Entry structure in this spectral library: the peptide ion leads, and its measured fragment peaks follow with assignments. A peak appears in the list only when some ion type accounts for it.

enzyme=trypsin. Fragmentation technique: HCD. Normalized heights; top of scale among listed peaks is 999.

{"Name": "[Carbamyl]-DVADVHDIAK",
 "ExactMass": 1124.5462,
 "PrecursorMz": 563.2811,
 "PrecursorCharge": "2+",
 "msms": {"868.453": [999, "y8"], "797.417": [685, "y7"], "258.109": [659, "b2"], "583.320": [632, "y5"], "187.108": [623, "internal-DV-CO"], "147.113": [437, "y1"], "682.390": [406, "y6"], "159.040": [353, "b1"], "467.189": [343, "internal-DVHD"], "352.162": [320, "internal-DVH"], "434.731": [314, "y8²⁺"], "253.094": [313, "internal-HD"], "446.260": [288, "y4"], "129.102": [274, "y1-H2O"], "286.141": [255, "internal-VAD"], "110.071": [230, "immonium H"], "218.150": [229, "y2"], "215.103": [225, "internal-DV"], "130.086": [224, "y1-NH3"], "131.045": [220, "a1"], "331.234": [193, "y3"], "437.215": [151, "internal-HDIA"], "399.211": [147, "y7²⁺"], "366.178": [145, "internal-HDI"], "795.328": [140, "b7"], "423.199": [128, "internal-ADVH"], "329.146": [122, "b3"], "465.245": [121, "internal-VHDI"], "230.114": [114, "a2"], "341.699": [109, "y6²⁺"], "444.173": [109, "b4"]}}
How sure: 0.90